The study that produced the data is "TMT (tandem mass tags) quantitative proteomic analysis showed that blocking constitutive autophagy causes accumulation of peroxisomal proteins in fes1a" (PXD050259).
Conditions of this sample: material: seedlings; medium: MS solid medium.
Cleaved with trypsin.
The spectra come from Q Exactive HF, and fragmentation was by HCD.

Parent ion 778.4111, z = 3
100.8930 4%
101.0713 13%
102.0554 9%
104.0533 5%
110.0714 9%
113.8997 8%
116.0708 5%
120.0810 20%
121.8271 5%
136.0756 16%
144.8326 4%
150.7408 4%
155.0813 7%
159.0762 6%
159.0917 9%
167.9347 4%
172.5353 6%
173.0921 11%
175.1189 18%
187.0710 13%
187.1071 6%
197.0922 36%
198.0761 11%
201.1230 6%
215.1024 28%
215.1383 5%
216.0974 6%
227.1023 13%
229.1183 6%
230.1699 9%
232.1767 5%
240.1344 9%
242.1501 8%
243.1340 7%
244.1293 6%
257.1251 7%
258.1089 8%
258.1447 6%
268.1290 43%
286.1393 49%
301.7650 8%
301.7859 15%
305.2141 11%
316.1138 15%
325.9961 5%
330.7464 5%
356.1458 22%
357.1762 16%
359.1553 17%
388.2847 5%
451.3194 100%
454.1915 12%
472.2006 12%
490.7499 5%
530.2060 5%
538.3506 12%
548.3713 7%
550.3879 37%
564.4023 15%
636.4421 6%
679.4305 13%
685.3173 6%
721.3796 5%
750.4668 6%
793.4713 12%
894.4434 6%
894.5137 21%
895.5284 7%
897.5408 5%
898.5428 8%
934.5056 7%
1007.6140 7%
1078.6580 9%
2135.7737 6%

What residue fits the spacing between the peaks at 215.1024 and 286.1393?
The match is alanine (A): gap 71.0369, residue mass 71.0371.

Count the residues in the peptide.
19 residues long.

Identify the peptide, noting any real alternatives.
#1 [Acetyl]-ATAADVDAEIQQALTNEVK[TMTpro] 99%

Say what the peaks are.
451.32 y1; 286.14 b3; 268.13 b3-H2O; 550.39 y2; 197.09 b2-H2O; 215.10 b2; 894.51 y5; 359.16 internal-TAAD; 357.18 b4; 316.11 internal-DAE; 679.43 y3; 101.07 immonium Q; 187.07 internal-AD; 472.20 b5; 793.47 y4; 454.19 b5-H2O; 305.21 intact tag; 173.09 internal-TA; 102.06 immonium E; 258.11 internal-AAD; 242.15 internal-IQ; 1007.61 y6; 257.13 internal-QQ; 243.13 internal-EI; 155.08 internal-TA-H2O; 216.10 internal-TN; 229.12 internal-EV; 258.14 a3; 159.08 internal-AD-CO; 201.12 internal-EV-CO; 187.11 a2; 244.13 internal-TAA; 215.14 internal-LT